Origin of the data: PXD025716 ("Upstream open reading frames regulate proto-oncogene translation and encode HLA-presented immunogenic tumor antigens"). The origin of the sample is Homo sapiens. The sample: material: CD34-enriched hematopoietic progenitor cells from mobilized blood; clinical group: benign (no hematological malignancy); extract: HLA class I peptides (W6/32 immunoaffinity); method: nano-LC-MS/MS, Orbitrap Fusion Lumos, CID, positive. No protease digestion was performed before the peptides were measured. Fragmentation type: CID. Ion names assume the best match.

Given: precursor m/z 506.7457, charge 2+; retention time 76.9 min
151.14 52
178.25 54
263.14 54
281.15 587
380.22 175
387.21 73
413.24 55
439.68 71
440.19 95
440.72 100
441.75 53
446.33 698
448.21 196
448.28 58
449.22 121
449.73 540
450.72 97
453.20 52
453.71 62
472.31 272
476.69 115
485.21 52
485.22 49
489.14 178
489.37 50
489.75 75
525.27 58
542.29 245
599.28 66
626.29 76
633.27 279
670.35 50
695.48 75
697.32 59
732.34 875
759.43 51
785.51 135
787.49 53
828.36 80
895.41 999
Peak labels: 281.15 = y(2), 380.22 = y(3), 626.29 = y(5), 697.32 = y(6), 828.36 = y(7), 387.21 = b(4), 633.27 = b(6), 732.34 = b(7), 895.41 = b(8), 263.14 = y(2)-H2O
Ranking:
* ALMADMVYV (confidence 99%)
PTMs: none; Monoisotopic mass: 1011.4769 Da; Organism: Homo sapiens; Neutral mass: 1011.477 Da